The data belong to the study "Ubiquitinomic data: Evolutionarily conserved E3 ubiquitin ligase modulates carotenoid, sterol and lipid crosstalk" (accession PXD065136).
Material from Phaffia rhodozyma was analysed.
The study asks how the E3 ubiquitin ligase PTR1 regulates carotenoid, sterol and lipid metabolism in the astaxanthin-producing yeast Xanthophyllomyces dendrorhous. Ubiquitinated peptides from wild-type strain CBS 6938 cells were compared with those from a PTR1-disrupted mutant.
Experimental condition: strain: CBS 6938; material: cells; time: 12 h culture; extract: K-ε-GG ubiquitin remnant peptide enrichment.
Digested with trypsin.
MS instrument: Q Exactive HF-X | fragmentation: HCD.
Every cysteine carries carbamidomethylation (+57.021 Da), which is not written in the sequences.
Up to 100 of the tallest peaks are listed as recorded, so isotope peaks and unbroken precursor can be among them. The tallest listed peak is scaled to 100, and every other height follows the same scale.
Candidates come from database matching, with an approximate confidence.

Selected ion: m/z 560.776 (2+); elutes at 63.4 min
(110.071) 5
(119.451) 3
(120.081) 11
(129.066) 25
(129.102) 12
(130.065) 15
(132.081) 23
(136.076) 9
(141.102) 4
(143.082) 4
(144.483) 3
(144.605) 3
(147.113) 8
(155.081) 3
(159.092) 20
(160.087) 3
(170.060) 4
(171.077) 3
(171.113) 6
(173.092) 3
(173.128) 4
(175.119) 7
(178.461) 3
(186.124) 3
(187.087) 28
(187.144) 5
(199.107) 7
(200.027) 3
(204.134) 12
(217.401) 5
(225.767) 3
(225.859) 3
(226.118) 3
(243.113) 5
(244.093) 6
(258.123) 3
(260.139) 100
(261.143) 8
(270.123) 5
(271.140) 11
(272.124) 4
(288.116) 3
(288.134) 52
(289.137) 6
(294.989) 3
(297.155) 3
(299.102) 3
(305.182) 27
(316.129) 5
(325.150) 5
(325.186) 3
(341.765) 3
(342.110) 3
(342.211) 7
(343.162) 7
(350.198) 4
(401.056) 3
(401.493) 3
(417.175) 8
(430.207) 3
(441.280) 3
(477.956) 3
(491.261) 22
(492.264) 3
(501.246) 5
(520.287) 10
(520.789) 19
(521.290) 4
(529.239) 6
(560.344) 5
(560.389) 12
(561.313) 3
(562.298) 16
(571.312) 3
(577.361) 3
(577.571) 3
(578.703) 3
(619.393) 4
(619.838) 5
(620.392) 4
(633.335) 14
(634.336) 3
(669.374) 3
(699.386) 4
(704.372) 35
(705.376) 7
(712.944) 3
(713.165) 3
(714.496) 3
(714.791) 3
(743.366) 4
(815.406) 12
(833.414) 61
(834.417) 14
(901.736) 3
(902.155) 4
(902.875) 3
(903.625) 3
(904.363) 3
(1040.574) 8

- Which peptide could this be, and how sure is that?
  TWEAAAWTGK
Reliability: confident, 99%

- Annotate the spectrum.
  147.11 y1 +K | 204.13 y2 +G | 305.18 y3 +T | 491.26 y4 +W | 633.34 y6 +AA | 704.37 y7 +A | 833.41 y8 +E | 288.13 b2 +TW | 417.18 b3 +E | 129.10 y1-18 | 186.12 y2-18 | 815.41 y8-18 | 501.25 y9-18^2 | 270.12 b2-18 | 260.14 a2 | 143.08 AA internal | 258.12 AW internal | 272.12 EAA internal | 316.13 WE internal | 343.16 EAAA internal | 430.21 AAWT internal | 159.09 immonium W | 261.14 a2 13C | 289.14 b2 13C | 492.26 y4 13C | 634.34 y6 13C | 705.38 y7 13C | 834.42 y8 13C

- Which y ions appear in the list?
  y1, y2, y3, y4, y6, y7 and y8.

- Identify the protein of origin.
  Probable methionine--tRNA ligase, mitochondrial (A0A0F7SLD5), residues 546 to 555.

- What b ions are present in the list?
  b2 and b3.

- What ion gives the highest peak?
  It is a2 at m/z 260.139: the first 2 residues (TW), charge 1+, minus CO.